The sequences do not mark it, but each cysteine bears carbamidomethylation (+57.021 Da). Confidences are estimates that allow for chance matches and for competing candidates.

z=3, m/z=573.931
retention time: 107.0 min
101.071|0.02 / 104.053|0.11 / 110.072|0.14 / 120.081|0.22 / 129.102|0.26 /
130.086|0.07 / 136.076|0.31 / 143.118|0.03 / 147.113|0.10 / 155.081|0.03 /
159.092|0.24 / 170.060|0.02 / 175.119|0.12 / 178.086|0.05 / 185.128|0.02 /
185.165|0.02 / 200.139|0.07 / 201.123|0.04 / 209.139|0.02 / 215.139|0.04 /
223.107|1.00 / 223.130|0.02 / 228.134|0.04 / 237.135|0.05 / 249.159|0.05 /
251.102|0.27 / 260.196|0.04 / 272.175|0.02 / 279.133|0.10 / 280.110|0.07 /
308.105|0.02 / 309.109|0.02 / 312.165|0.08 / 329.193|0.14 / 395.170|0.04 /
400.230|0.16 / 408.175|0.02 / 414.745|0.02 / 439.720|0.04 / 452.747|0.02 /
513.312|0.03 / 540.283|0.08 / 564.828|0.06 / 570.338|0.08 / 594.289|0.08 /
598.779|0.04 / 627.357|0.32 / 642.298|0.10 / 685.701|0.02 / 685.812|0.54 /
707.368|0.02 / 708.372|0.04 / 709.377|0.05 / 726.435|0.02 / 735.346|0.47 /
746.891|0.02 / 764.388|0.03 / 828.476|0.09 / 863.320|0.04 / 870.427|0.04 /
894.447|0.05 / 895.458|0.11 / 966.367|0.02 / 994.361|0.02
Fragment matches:
| m/z | ion |
|---|---|
| 175.119 | y1 +R |
| 329.193 | y3 +PG |
| 400.230 | y4 +A |
| 513.312 | y5 +L |
| 570.338 | y6 +G |
| 627.357 | y7 +G |
| 598.779 | y12++ |
| 642.298 | y13++ +S |
| 685.812 | y14++ +S |
| 735.346 | y15++ +V |
| 251.102 | b2 +SY |
| 863.320 | b8 |
| 994.361 | b9 +M |
| 312.165 | y3-NH3 |
| 223.107 | a2 |
| 966.367 | a9 |
| 155.081 | PG internal |
| 185.128 | LA internal |
| 228.134 | GGL internal |
| 104.053 | immonium M |
| 136.076 | immonium Y |
Call: SYVSSGEMMVGGLAPGR + a sodium ion in place of a proton (+21.982 Da) (site open), 90%
Protein: Glial fibrillary acidic protein (GFAP, P14136)

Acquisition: Origin (species): Homo sapiens. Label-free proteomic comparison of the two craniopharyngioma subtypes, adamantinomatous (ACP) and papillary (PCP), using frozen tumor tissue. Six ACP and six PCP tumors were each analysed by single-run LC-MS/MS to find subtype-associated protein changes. The sample: material: tumor tissue; clinical group: adamantinomatous craniopharyngioma. The digestion used trypsin. For these measurements the instrument was Q Exactive Plus and fragmentation was done by HCD.